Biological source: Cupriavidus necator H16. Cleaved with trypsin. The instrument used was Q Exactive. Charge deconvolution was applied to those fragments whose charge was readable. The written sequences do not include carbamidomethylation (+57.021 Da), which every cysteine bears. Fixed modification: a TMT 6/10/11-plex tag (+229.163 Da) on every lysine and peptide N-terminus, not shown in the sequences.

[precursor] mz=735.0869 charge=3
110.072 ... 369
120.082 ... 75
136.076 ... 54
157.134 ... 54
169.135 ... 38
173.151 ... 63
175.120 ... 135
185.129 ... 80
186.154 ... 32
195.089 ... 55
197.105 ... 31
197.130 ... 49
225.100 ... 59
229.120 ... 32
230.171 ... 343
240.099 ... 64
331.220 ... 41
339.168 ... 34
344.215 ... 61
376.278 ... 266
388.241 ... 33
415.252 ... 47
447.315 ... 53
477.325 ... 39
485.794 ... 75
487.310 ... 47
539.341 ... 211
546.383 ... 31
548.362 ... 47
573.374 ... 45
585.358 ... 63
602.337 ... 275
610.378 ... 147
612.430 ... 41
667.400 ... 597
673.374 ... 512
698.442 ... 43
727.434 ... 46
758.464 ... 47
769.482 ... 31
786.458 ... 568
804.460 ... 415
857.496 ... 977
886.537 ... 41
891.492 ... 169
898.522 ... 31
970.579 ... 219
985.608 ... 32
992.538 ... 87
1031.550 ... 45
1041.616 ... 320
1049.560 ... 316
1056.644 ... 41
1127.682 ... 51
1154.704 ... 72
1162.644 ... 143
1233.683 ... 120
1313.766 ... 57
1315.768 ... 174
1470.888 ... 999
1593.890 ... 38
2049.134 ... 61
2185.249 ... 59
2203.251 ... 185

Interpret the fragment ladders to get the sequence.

In neutral form, the 3+ precursor at m/z 735.0869 has a mass of 2202.239 Da.

For the y series, read from the C-terminus and start from water plus a proton (19.018):
y1 376.278: +357.260 = K(+229.16)
y2 539.341: +163.063 = Y
y3 610.378: +71.037 = A
y4 667.400: +57.022 = G
y5 804.460: +137.060 = H
y6 891.492: +87.032 = S
y7 992.538: +101.046 = T
y8 1049.560: +57.022 = G
y9 1162.644: +113.084 = L/I
y10 1233.683: +71.039 = A
Gap between the last y ion and the whole peptide (MH+): 969.56 = a stretch that the mass alone does not identify

b ions: N-terminus first, starting mass one proton (1.007):
b1 331.220: +330.213 = T with the terminal +229.16
b2 388.241: +57.021 = G
b3 487.310: +99.069 = V
b4 602.337: +115.027 = D
b5 673.374: +71.037 = A
b6 786.458: +113.084 = L/I
b7 857.496: +71.038 = A
b8 970.579: +113.083 = L/I
b9 1041.616: +71.037 = A
b10 1154.704: +113.088 = L/I
b? 1593.890: +439.186 = a stretch that the mass alone does not identify
Spacing between the final b ion and MH+ minus water: 591.35 = a stretch that the mass alone does not identify

Matched to TGVDALAIAIGTSHGAYK, 2202.241 Da calc. The mass differences alone cannot distinguish L from I.

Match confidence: 99%
Matched peaks: 110.072 is immonium H, 136.076 is immonium Y, 157.134 is internal AL-CO, 185.129 is internal AL, 195.089 is internal HG, 197.105 is internal SH-CO, 225.100 is internal SH, 230.171 is whole tag, 331.220 is b1+, 376.278 is y1+, 388.241 is b2+, 487.310 is b3+, 539.341 is y2+, 602.337 is b4+, 610.378 is y3+, 667.400 is y4+, 673.374 is b5+, 758.464 is a6+, 786.458 is b6+, 804.460 is y5+, 857.496 is b7+, 891.492 is y6+, 970.579 is b8+, 992.538 is y7+, 1031.550 is y8-H2O+, 1041.616 is b9+, 1049.560 is y8+, 1154.704 is b10+, 1162.644 is y9+, 1233.683 is y10+, 1593.890 is b15+, 2203.251 is precursor+